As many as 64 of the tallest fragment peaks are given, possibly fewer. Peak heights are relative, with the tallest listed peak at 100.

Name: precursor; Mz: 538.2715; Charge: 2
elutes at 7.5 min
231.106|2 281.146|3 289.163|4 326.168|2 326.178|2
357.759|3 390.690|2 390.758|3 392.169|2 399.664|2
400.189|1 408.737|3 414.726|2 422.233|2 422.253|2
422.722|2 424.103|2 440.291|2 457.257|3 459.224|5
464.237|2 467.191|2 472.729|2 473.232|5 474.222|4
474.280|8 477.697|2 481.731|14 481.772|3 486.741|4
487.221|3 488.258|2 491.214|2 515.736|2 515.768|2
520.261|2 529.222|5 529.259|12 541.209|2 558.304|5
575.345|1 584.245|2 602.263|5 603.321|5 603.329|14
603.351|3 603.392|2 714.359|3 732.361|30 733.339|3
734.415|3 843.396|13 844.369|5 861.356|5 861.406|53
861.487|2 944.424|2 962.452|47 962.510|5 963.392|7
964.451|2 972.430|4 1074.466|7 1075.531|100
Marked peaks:
  289.16 y2
  474.28 y3
  603.32 y4
  732.36 y5
  861.41 y6
  962.45 y7
  481.73 y7^2+
  473.23 b4
  602.26 b5
  457.26 y3-NH3
  714.36 y5-H2O
  843.40 y6-H2O
  844.37 y6-NH3
  472.73 y7-H2O^2+
  326.17 b3-H2O
  584.25 b5-H2O
  529.26 precursor-H2O^2+
  1075.53 precursor
Candidate: LTEEEK(cam)NR
Assignment confidence: 90%
Chemical formula: C43H74N14O18; Calculated mass: 1074.5306 Da; Explained intensity: 69%; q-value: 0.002; Protein: Alpha-S2-casein (CSN1S2, P02663); Species: Bos taurus; Residues whose order the peaks leave open: N7-R8

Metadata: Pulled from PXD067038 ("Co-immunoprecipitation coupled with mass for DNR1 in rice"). The sample analysed here came from Oryza sativa. Conditions of this sample: strain: Zhonghua 11; genotype: pAct::DNR1-Flag transgenic; treatment: anti-Flag co-immunoprecipitation of DNR1-Flag; extract: anti-Flag immunoprecipitate, gel band. The protease used was trypsin. Instrument: autoflex (fragmentation by CID).